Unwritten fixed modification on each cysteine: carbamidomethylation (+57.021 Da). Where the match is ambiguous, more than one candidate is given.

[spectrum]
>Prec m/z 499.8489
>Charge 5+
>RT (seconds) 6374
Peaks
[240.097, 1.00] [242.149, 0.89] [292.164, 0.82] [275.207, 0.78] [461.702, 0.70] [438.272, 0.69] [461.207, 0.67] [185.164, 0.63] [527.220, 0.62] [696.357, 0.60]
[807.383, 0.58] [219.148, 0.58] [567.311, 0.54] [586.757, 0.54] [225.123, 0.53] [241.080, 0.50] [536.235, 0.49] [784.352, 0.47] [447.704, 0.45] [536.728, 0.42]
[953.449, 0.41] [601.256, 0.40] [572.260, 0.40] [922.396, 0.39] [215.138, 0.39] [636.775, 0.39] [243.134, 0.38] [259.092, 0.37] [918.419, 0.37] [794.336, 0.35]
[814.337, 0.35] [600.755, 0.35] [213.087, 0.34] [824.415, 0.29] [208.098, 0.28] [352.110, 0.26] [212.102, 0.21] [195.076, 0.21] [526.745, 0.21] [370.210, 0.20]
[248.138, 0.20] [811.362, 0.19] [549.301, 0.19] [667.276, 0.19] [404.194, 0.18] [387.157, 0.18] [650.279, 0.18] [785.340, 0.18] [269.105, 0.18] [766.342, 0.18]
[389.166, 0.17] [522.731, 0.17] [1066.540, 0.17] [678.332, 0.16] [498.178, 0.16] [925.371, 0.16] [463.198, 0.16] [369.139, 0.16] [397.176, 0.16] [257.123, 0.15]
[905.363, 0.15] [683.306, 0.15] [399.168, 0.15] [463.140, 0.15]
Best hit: LQQFFNHHMFVLEQEEYKK
Est. probability: 0.99
Modifications: none; Molecular formula: C116H167N29O31S; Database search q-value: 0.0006; Order taken from the database: L1-Q2, F4-V11
Peak annotations: b2-NH3 (225.123) | b2 (242.149) | y2 (275.207) | b3 (370.210) | int. NHH (389.166) | y6-NH3 2+ (404.194) | y3 (438.272) | int. FNHH (536.235) | y4-H2O (549.301) | y4 (567.311) | y5-H2O (678.332) | y5 (696.357) | y6-NH3 (807.383) | y6 (824.415) | y7 (953.449) | y8 (1066.540)

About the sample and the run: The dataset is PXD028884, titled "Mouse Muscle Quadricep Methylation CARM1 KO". The material is from Mus musculus. The study asks how loss of the arginine methyltransferase CARM1 in skeletal muscle changes the protein arginine methylome. Quadriceps muscle from mice with a muscle-specific CARM1 knockout and from controls was digested, and methyl peptides were enriched by high pH strong cation exchange and by immunoaffinity purification for monomethyl, asymmetric dimethyl and symmetric dimethyl arginine. The digestion used trypsin. MS/MS on Q Exactive HF, fragmentation by HCD.